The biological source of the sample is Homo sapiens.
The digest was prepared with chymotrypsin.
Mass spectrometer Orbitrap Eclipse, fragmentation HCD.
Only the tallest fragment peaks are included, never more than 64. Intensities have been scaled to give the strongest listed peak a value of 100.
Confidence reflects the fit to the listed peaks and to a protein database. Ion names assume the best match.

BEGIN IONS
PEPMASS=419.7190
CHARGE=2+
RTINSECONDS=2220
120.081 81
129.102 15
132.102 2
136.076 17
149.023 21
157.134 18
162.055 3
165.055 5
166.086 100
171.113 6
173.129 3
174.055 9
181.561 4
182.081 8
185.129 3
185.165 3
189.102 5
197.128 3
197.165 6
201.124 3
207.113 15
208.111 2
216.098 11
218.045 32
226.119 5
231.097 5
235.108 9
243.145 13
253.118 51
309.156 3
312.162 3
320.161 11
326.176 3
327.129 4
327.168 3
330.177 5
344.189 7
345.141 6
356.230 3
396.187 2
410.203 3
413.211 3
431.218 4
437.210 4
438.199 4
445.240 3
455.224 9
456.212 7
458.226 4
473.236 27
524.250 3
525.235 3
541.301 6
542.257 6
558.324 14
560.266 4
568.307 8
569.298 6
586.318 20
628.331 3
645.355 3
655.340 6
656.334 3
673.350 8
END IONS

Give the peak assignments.
m/z 120.081: immonium F
m/z 166.086: y1
m/z 173.129: int(IS-28)
m/z 201.124: int(IS)
m/z 216.098: int(NT)
m/z 226.119: b2-17
m/z 231.097: int(TE)
m/z 235.108: y2-18
m/z 243.145: b2
m/z 253.118: y2
m/z 327.129: int(NTE-18)
m/z 327.168: b3-17
m/z 344.189: b3
m/z 345.141: int(NTE)
m/z 445.240: a4
m/z 455.224: b4-18
m/z 456.212: b4-17
m/z 458.226: int(NTEI)
m/z 473.236: b4
m/z 558.324: a5
m/z 568.307: b5-18
m/z 569.298: b5-17
m/z 586.318: b5
m/z 645.355: a6
m/z 655.340: b6-18
m/z 673.350: b6

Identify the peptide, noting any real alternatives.
1. KNTEISF (prob. 99%)

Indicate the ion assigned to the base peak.
Peak m/z 166.086 -> y1: the last residue (F), charge 1+.